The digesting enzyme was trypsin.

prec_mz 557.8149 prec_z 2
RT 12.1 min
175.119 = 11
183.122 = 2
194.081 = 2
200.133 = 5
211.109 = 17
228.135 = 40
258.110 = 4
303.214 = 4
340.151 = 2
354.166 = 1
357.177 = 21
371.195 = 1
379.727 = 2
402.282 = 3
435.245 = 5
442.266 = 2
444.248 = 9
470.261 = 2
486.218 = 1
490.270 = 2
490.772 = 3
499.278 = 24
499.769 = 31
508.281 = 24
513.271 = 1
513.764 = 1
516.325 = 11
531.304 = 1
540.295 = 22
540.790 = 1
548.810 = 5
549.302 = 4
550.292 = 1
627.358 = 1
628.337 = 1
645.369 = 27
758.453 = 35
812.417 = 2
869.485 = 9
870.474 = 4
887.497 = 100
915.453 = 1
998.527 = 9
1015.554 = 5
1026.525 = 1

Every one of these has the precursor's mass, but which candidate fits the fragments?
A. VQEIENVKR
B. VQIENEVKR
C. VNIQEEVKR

A

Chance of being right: 99%
Ions assigned: y7 = 887.497 | b2 = 228.135 | y6 = 758.453 | y8-NH3^2 = 499.769 | y5 = 645.369 | y8-H2O^2 = 499.278 | y8^2 = 508.281 | b3 = 357.177 | b2-NH3 = 211.109 | y4 = 516.325 | y1 = 175.119 | y7^2 = 444.248 | y8-NH3 = 998.527 | y7-H2O = 869.485 | prec-H2O^2 = 548.810 | y8 = 1015.554 | y7-H2O^2 = 435.245 | y2 = 303.214 | int(QE) = 258.110 | y7-NH3 = 870.474 | prec-NH3^2 = 549.302 | y3 = 402.282 | b4 = 470.261 | b7 = 812.417 | b3-NH3 = 340.151 | y6^2 = 379.727 | a4 = 442.266 | int(QEI) = 371.195 | y5-NH3 = 628.337 | int(EIEN) = 486.218 | y5-H2O = 627.358